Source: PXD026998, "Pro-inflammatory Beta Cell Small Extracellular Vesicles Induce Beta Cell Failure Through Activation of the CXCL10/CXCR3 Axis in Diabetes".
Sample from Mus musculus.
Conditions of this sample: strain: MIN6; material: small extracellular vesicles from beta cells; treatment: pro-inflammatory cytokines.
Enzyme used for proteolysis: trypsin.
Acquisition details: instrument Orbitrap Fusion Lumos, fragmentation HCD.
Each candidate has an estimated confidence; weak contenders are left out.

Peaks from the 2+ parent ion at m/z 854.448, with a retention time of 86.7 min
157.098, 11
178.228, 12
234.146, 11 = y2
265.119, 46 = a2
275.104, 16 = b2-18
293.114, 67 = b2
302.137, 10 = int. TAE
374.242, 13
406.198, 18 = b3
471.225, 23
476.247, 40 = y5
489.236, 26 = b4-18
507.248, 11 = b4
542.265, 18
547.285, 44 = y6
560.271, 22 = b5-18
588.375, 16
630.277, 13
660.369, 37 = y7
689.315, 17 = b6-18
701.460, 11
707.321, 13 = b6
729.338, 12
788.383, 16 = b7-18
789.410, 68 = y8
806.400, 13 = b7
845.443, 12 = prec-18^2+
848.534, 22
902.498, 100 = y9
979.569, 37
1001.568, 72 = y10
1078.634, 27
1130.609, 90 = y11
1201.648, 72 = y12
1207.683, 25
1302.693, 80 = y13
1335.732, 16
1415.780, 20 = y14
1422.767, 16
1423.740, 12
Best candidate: EYLTAEVLELAGNASK
Chance of being right: 0.99
Chemical formula: C75H122N18O27
Share of listed intensity explained: 77%
Bonds covered: 11 of 15
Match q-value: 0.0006
Neutral mass: 1706.881 Da
Peptide ends: one end was not made by the enzyme
Order not shown by the fragments: E1-Y2, G12-A14, S15-K16